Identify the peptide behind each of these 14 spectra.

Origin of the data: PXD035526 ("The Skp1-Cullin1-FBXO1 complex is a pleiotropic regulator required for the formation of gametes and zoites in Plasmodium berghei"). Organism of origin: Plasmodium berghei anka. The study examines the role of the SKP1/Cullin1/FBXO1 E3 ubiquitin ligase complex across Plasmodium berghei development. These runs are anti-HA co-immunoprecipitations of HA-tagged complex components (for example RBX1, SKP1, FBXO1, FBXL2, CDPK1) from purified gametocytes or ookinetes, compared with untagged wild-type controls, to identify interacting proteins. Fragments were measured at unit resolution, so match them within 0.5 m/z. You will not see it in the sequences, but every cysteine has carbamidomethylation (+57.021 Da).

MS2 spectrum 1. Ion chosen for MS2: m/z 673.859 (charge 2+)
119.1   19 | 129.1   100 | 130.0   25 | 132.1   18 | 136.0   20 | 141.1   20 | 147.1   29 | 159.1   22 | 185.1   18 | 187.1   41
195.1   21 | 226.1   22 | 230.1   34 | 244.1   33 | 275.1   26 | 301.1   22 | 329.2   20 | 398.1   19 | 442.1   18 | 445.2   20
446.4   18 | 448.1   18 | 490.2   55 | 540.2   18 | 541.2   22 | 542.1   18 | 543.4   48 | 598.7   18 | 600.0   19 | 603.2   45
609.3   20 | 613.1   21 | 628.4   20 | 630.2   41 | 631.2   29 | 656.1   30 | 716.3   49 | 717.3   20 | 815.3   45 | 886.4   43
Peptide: GENCAVIISQKK
Confidence in the match: 0.99
Modifications: only the fixed ones
Order not fixed by the main ion series: G1-E2, S9-Q10
Fragment matches: 129.1: y1-H2O; 147.1: y1; 159.1: a2; 187.1: b2; 275.1: y2; 301.1: b3; 490.2: y4; 603.2: y5; 613.1: b6-H2O; 716.3: y6; 717.3: y6 iso1; 815.3: y7; 886.4: y8

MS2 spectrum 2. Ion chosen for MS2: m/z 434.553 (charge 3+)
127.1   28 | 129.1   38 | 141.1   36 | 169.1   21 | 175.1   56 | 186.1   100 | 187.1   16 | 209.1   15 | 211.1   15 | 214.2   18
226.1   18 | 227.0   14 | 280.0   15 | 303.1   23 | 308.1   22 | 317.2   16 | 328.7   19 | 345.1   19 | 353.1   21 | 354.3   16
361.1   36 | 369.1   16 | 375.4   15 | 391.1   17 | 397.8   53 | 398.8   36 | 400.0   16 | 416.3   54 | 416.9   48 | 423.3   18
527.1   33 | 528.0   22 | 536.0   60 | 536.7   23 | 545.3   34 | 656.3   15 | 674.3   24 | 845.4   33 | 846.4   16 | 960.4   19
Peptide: NVQN[+0.9840]GNEEIKR
Confidence in the match: 0.85
Runners-up: NVQNGN[+0.9840]EEIKR - 0.05
Modifications: deamidation on N4
Order not fixed by the main ion series: N1-Q3, G5-N6
Fragment matches under the best match: 175.1: y1; 186.1: a2; 303.1: y2; 328.7: y5-H2O++; 416.3: y3; 423.3: y7++; 545.3: y4; 674.3: y5; 845.4: y7; 846.4: y7 iso1; 960.4: y8

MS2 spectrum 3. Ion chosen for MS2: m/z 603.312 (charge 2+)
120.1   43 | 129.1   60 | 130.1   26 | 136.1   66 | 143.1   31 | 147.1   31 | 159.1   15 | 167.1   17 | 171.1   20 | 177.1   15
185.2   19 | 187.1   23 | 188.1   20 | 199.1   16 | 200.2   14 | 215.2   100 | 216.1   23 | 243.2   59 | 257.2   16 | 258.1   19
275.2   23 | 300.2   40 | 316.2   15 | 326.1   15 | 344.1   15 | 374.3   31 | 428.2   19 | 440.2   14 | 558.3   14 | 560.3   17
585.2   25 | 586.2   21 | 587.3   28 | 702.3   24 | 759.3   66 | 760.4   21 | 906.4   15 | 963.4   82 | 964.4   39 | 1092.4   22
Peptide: IEGFGN[+0.9840]NVVQK
Confidence in the match: 0.90
Runners-up: IEGFGNN[+0.9840]VVQK - 0.10
Modifications: deamidation on N6
Order not fixed by the main ion series: N7-V8
Fragment matches under the best match: 120.1: imm. F; 129.1: y1-H2O; 147.1: y1; 215.2: a2; 243.2: b2; 257.2: y2-H2O; 258.1: y2-NH3; 275.2: y2; 300.2: b3; 374.3: y3; 587.3: y5; 702.3: y6; 759.3: y7; 760.4: y7 iso1; 906.4: y8; 963.4: y9; 964.4: y9 iso1; 1092.4: y10

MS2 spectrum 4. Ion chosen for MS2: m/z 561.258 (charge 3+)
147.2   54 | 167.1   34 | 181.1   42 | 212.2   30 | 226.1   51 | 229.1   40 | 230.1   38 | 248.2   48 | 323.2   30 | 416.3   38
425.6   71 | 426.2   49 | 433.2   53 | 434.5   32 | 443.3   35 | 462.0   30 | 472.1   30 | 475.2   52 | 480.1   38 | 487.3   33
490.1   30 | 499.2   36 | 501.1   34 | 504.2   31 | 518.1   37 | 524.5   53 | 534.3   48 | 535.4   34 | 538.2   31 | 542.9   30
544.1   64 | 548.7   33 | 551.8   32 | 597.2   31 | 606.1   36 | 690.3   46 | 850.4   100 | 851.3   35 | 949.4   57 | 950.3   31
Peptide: ENNNNFVCKENATK
Confidence in the match: 0.99
Modifications: only the fixed ones
Order not fixed by the main ion series: E1-N4, K9-E10, N11-A12
Fragment matches: 147.2: y1; 226.1: b2-H2O; 248.2: y2; 425.6: y7++; 433.2: y4; 472.1: b4; 475.2: y8++; 548.7: y9++; 606.1: y10++; 690.3: y6; 850.4: y7; 851.3: y7 iso1; 949.4: y8; 950.3: y8 iso1

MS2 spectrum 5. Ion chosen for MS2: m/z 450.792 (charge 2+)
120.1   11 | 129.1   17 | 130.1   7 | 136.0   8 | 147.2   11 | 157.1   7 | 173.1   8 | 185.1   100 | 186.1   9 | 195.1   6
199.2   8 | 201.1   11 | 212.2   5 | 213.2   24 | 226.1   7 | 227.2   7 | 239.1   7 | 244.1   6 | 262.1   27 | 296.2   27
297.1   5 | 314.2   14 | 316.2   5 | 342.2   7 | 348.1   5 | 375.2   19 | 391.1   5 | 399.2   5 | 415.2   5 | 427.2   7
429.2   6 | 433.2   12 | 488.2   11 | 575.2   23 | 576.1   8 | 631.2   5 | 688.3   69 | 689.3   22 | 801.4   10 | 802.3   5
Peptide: VILSIIN[+0.9840]K
Confidence in the match: 0.99
Modifications: deamidation on N7
Order not fixed by the main ion series: none
Fragment matches: 129.1: y1-H2O; 147.2: y1; 185.1: a2; 195.1: b2-H2O; 213.2: b2; 244.1: y2-H2O; 262.1: y2; 375.2: y3; 488.2: y4; 575.2: y5; 576.1: y5 iso1; 688.3: y6; 689.3: y6 iso1; 801.4: y7; 802.3: y7 iso1

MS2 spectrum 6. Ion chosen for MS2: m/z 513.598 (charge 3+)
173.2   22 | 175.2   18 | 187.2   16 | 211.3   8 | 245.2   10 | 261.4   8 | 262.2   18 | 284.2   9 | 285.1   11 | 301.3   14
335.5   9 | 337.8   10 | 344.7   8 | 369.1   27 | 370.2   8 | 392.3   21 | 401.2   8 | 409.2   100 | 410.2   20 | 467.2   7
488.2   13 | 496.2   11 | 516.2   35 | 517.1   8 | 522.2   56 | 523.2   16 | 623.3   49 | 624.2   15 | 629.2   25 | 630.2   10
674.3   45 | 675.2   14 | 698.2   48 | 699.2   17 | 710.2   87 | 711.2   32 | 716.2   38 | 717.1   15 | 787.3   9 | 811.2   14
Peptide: ACHFISISTIFSR
Confidence in the match: 0.99
Modifications: only the fixed ones
Order not fixed by the main ion series: A1-H3
Fragment matches: 175.2: y1; 261.4: y4++; 262.2: y2; 369.1: b3; 370.2: b3 iso1; 409.2: y3; 410.2: y3 iso1; 516.2: b4; 517.1: b4 iso1; 522.2: y4; 523.2: y4 iso1; 623.3: y5; 624.2: y5 iso1; 629.2: b5; 630.2: b5 iso1; 710.2: y6; 711.2: y6 iso1; 716.2: b6; 717.1: b6 iso1

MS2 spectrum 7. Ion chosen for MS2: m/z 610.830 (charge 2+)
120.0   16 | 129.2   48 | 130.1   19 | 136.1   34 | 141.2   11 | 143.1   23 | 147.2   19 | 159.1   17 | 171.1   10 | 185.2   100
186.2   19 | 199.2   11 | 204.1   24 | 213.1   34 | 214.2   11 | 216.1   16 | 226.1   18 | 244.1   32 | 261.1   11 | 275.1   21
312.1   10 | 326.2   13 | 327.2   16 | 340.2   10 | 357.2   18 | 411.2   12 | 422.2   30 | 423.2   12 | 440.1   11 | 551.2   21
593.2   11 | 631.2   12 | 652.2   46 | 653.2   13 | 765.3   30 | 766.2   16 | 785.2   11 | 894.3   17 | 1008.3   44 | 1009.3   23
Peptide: NVLEIDN[+0.9840]FKK
Confidence in the match: 0.99
Modifications: deamidation on N7
Order not fixed by the main ion series: N1-L3, D6-N7
Fragment matches: 120.0: imm. F; 129.2: y1-H2O; 147.2: y1; 275.1: y2; 327.2: b3; 422.2: y3; 423.2: y3 iso1; 551.2: b5-H2O; 652.2: y5; 653.2: y5 iso1; 765.3: y6; 766.2: y6 iso1; 894.3: y7

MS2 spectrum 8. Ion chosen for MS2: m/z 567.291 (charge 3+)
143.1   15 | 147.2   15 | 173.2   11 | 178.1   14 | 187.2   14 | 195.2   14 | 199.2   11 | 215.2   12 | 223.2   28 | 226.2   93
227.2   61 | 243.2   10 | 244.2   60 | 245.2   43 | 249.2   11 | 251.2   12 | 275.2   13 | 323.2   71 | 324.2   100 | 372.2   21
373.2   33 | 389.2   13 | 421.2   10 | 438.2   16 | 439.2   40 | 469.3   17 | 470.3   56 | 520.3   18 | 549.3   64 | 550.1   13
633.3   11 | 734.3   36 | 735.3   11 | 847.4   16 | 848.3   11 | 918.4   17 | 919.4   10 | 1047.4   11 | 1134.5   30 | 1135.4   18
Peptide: YSN[+0.9840]SISEAITIMNKK
Confidence in the match: 0.99
Modifications: deamidation on N3
Order not fixed by the main ion series: Y1-S2, N3-I5
Fragment matches: 147.2: y1; 195.2: y3++; 251.2: b2; 275.2: y2; 372.2: y3-NH3; 389.2: y3; 520.3: y4; 633.3: y5; 734.3: y6; 735.3: y6 iso1; 847.4: y7; 918.4: y8; 919.4: y8 iso1; 1047.4: y9; 1134.5: y10; 1135.4: y10 iso1

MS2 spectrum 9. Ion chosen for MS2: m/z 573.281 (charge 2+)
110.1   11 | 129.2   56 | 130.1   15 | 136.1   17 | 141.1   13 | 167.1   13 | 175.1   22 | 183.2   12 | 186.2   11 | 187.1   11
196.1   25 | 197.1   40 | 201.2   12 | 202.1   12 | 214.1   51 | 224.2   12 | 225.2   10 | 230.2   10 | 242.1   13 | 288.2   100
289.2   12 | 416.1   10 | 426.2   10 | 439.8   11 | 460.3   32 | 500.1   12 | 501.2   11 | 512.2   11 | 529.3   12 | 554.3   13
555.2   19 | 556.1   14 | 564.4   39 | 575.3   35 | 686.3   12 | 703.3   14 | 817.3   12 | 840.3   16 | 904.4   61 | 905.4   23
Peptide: QISNQN[+0.9840]GDIR
Confidence in the match: 0.98
Modifications: deamidation on N6
Order not fixed by the main ion series: Q1-I2, G7-I9
Fragment matches: 175.1: y1; 214.1: a2; 224.2: b2-H2O; 242.1: b2; 288.2: y2 or y5++; 426.2: b4-NH3; 460.3: y4; 554.3: b5-NH3; 564.4: parent-H2O++; 575.3: y5; 686.3: b6; 703.3: y6; 817.3: y7; 840.3: b8-H2O; 904.4: y8; 905.4: y8 iso1

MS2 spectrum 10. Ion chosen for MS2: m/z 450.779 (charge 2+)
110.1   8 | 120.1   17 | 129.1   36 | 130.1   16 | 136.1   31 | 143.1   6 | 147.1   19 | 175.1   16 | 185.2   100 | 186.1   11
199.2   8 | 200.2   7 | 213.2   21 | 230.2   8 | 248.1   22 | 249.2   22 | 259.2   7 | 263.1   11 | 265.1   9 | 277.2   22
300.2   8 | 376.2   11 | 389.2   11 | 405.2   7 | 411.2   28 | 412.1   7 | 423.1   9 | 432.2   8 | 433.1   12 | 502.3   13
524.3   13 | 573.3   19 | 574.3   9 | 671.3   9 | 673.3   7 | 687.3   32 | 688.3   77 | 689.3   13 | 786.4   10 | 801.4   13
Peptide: VLN[+0.9840]AIITR
Confidence in the match: 0.99
Modifications: deamidation on N3
Order not fixed by the main ion series: I6-T7
Fragment matches: 175.1: y1; 185.2: a2; 213.2: b2; 259.2: y2-NH3; 300.2: a3; 389.2: y3; 502.3: y4; 573.3: y5; 574.3: y5 iso1; 671.3: y6-NH3; 688.3: y6; 689.3: y6 iso1; 801.4: y7

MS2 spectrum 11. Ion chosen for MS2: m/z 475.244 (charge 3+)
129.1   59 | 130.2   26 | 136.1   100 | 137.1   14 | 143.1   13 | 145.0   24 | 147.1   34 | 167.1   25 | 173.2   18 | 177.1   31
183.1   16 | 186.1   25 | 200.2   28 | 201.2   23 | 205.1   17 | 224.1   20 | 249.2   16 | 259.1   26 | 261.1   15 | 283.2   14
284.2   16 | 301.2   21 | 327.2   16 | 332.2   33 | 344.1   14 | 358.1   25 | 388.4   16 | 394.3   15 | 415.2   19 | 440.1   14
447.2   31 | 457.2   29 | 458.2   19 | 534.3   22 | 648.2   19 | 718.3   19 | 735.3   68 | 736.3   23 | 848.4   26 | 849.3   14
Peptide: SGNIGFLSNSN[+0.9840]GKK
Confidence in the match: 0.99
Modifications: deamidation on N11
Order not fixed by the main ion series: S1-G2, I4-F6, G12-K13
Fragment matches: 129.1: y1-H2O; 145.0: b2; 147.1: y1; 224.1: y4++; 259.1: b3; 332.2: y3; 344.1: a4; 447.2: y4; 534.3: y5; 648.2: y6; 718.3: y7-NH3; 735.3: y7; 736.3: y7 iso1; 848.4: y8; 849.3: y8 iso1

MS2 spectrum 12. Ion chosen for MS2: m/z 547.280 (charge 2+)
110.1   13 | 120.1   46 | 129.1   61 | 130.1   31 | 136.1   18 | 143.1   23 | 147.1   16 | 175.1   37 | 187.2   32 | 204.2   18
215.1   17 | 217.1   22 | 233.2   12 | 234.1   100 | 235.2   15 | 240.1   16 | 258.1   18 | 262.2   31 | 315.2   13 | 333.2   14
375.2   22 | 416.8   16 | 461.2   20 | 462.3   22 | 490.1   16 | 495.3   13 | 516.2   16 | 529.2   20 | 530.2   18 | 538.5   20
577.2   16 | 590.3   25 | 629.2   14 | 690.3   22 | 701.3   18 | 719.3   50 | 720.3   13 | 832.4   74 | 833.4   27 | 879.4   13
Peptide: NFLEKQ[+0.9840]AN[+0.9840]K
Confidence in the match: 0.99
Modifications: deamidation on Q6 and deamidation on N8
Order not fixed by the main ion series: F2-L3, A7-N8
Fragment matches: 120.1: imm. F; 129.1: y1-H2O; 147.1: y1; 234.1: a2; 262.2: y2 or b2; 315.2: y3-H2O; 333.2: y3; 375.2: b3; 416.8: y7++ or b7++; 462.3: y4; 490.1: y8++; 538.5: parent-H2O++; 590.3: y5; 701.3: y6-H2O; 719.3: y6; 720.3: y6 iso1; 832.4: y7 or b7

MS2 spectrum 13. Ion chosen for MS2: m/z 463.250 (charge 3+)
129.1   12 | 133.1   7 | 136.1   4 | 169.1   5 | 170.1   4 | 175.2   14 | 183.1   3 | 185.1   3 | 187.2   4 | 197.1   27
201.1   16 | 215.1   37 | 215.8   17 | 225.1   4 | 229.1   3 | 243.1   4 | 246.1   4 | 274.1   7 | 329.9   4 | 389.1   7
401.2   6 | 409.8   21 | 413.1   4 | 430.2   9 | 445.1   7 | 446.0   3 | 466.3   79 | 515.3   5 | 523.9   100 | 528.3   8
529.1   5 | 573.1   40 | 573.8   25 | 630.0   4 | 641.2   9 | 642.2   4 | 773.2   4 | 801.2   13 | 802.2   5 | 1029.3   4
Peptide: EIVDICLDRVR
Confidence in the match: 0.99
Modifications: only the fixed ones
Order not fixed by the main ion series: L7-D8
Fragment matches: 175.2: y1; 215.1: a2; 215.8: y3++; 225.1: b2-H2O; 243.1: b2; 274.1: y2; 329.9: y5++; 409.8: y6++; 430.2: y3; 466.3: y7++; 523.9: y8++; 528.3: y4-NH3; 573.1: y9++; 630.0: y10++; 641.2: y5-NH3; 642.2: y5-NH3 iso1; 801.2: y6-NH3; 802.2: y6-NH3 iso1

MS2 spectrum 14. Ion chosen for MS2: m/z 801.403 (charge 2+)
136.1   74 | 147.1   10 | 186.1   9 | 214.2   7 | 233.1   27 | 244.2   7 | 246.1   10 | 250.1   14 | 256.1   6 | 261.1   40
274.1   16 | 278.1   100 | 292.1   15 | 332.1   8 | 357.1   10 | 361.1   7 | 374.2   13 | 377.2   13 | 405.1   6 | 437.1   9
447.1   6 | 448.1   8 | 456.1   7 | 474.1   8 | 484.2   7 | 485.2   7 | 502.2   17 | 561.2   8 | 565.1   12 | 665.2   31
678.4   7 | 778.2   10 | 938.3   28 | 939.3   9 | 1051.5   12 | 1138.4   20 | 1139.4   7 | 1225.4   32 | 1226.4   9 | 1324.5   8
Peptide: YNVSSICIYQINK
Confidence in the match: 0.99
Modifications: only the fixed ones
Order not fixed by the main ion series: Y1-N2
Fragment matches: 147.1: y1; 244.2: y2-NH3; 250.1: a2; 261.1: y2; 278.1: b2; 357.1: y3-NH3; 374.2: y3; 377.2: b3; 447.1: b4-NH3; 484.2: y4-H2O; 502.2: y4; 665.2: y5; 778.2: y6; 938.3: y7; 939.3: y7 iso1; 1051.5: y8; 1138.4: y9; 1139.4: y9 iso1; 1225.4: y10; 1226.4: y10 iso1; 1324.5: y11 or b11-NH3